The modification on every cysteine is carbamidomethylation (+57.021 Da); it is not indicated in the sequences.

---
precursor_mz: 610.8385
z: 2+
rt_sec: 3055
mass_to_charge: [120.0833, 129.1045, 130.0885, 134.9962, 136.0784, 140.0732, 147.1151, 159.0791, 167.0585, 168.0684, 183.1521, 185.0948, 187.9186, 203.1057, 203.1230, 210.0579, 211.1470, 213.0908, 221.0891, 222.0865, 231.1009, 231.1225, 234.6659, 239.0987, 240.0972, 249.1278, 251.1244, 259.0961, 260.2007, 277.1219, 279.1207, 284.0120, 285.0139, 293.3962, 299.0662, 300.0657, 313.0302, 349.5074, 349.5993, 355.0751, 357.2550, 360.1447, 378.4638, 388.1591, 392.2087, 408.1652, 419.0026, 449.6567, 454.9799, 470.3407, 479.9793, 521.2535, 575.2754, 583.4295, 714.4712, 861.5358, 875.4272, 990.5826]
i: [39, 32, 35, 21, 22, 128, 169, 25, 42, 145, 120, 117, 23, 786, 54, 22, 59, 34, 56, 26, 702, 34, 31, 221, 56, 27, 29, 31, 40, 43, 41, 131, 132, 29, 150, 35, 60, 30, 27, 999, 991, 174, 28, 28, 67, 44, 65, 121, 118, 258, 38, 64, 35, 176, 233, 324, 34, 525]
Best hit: TEEFMLLPLK, 99%
Calculated mass: 1219.6522 Da
Matched intensity: 62%
Cleavages seen: 8 of 9
Neutral mass: 1219.662 Da
Peak identities: 147.1151 y1; 260.2007 y2; 357.2550 y3; 470.3407 y4; 583.4295 y5; 714.4712 y6; 861.5358 y7; 990.5826 y8; 231.1009 b2; 360.1447 b3; 129.1045 y1-H2O; 130.0885 y1-NH3; 213.0908 b2-H2O; 203.1057 a2; 183.1521 int. LP-CO; 211.1470 int. LP; 249.1278 int. EF-CO; 251.1244 int. FM-CO; 259.0961 int. EE; 277.1219 int. EF; 279.1207 int. FM; 392.2087 int. FML; 408.1652 int. EFM; 521.2535 int. EFML; 120.0833 immonium F

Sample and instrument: Material from Homo sapiens was analysed. Digestion: trypsin. Tandem mass spectra were obtained by HCD.